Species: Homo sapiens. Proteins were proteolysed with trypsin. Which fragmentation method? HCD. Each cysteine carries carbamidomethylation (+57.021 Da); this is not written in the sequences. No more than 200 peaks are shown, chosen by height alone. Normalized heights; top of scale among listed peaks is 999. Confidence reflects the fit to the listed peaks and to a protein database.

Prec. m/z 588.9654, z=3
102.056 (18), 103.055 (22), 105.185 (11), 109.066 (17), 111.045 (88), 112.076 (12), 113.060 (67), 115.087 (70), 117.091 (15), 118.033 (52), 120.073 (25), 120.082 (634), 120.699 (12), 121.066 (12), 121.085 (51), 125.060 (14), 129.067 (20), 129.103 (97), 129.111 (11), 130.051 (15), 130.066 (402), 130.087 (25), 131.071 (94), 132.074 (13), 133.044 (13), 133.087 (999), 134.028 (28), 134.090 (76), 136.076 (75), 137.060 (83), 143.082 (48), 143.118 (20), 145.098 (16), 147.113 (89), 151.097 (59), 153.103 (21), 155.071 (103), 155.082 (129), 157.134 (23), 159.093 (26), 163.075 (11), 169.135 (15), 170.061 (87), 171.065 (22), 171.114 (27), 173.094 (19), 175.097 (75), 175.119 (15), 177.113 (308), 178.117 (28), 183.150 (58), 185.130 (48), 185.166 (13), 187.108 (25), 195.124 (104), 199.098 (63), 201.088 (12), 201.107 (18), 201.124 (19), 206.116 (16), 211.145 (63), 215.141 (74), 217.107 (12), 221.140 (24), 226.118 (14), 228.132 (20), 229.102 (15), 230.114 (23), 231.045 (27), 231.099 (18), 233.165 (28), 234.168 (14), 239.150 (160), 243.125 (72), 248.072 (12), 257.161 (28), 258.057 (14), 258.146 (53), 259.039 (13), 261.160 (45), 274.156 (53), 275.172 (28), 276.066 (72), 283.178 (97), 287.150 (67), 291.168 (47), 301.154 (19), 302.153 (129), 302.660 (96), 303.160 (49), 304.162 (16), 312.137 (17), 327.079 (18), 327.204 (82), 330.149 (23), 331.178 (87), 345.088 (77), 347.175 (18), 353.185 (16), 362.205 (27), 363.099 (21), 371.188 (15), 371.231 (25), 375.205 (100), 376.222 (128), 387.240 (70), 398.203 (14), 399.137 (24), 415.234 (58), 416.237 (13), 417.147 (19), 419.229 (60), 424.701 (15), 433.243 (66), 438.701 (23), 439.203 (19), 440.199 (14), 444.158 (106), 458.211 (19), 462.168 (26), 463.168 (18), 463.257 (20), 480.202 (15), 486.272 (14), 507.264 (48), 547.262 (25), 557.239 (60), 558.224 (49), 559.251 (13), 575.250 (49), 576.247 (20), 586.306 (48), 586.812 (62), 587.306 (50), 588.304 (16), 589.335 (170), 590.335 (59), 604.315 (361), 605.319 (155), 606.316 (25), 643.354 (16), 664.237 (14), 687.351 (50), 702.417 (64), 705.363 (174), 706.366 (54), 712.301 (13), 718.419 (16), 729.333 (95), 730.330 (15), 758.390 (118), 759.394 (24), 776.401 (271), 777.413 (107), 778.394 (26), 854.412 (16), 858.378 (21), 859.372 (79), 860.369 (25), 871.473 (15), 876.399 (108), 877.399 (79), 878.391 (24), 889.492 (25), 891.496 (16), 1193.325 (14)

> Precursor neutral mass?
The m/z less the proton mass (1.00728), all multiplied by 3, is 1763.874 Da.

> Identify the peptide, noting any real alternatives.
CN(deam)SVLPGFIATPMTQK
ID confidence: very strong

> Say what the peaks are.
* 120.082 = imm F
* 604.315 = y5
* 776.401 = y7
* 705.363 = y6
* 605.319 = y5 M+1
* 302.153 = internal-PGF
* 376.222 = y3
* 758.390 = y7-H2O
* 876.399 = b8
* 444.158 = b4-H2O
* 129.103 = y1-H2O
* 302.660 = y5 2+
* 729.333 = b7
* 147.113 = y1
* 877.399 = b8 M+1
* 859.372 = b8-NH3
* 345.088 = b3-H2O
* 276.066 = b2
* 586.812 = y11-H2O 2+
* 557.239 = b5-H2O
* 415.234 = internal-LPGF
* 706.366 = y6 M+1
* 258.146 = y2-NH3
* 121.085 = imm F M+1
* 587.306 = y11-NH3 2+
* 687.351 = y6-H2O
* 558.224 = b5-NH3
* 575.250 = b5
* 303.160 = y5 2+ M+1
* 507.264 = y4
* 586.306 = y5-H2O
* 275.172 = y2
* 257.161 = y2-H2O
* 462.168 = b4
* 889.492 = y8
* 860.369 = b8-NH3 M+1
* 130.087 = y1-NH3
* 759.394 = y7-H2O M+1
* 330.149 = internal-TPM
* 858.378 = b8-H2O
* 363.099 = b3
* 458.211 = internal-PMTQ
* 312.137 = internal-TPM-H2O
* 353.185 = y6 2+
* 643.354 = y12-H2O 2+
* 730.330 = b7 M+1
* 871.473 = y8-H2O
* 486.272 = internal-PGFIA
* 258.057 = b2-H2O
* 259.039 = b2-NH3
* 712.301 = b7-NH3
* 416.237 = internal-LPGF M+1
* 133.044 = a1
* 248.072 = a2

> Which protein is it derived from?
(3R)-3-hydroxyacyl-CoA dehydrogenase (HSD17B8, Q92506), residues 194 to 209.

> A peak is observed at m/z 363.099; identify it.
For m/z 363.099, the assignment is b3: the first 3 residues (CNS), charge 1+.

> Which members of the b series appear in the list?
b2, b3, b4, b5, b7 and b8.

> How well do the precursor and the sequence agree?
Since the calculated m/z is 588.9602, the error works out to +8.9 ppm.